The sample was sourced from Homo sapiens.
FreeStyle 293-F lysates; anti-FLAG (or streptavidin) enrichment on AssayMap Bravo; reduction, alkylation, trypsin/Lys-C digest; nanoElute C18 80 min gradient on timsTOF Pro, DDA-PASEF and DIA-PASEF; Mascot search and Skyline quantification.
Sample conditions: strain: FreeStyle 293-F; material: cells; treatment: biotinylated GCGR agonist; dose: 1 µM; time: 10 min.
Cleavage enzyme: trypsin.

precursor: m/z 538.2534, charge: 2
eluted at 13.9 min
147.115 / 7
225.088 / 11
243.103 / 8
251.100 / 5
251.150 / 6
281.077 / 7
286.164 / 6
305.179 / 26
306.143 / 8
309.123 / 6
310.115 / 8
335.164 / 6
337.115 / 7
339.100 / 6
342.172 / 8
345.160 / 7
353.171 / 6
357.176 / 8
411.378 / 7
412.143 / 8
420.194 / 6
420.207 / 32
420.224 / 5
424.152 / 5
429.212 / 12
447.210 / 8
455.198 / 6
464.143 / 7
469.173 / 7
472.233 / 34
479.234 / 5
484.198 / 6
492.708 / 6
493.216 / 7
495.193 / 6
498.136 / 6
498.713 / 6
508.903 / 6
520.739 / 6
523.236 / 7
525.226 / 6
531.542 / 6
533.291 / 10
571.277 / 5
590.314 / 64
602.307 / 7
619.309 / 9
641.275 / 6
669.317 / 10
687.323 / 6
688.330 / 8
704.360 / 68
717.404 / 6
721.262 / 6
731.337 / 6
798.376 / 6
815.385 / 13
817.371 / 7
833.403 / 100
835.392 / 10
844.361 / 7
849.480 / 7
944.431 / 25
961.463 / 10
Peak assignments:
147.115 y1 +K
305.179 y3 +GT
420.207 y4 +D
533.291 y5 +L
590.314 y6 +G
704.360 y7 +N
833.403 y8 +E
961.463 y9 +Q
687.323 y7-NH3
815.385 y8-H2O
944.431 y9-NH3
472.233 y9-H2O++
469.173 b4-NH3
Best match: [Carbamidomethyl]-GQENGLDGTK, strong, 85%
Formula: C42H70N14O19
Calculated mass: 1074.4942 Da
Precursor error: -1.8 ppm
Cleavages seen: 8 of 9
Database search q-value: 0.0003
From protein: Ubiquitin-associated protein 2-like (UBAP2L, Q14157)
Protein positions: 152-161
Organism: Homo sapiens
Observed mass: 1074.492 Da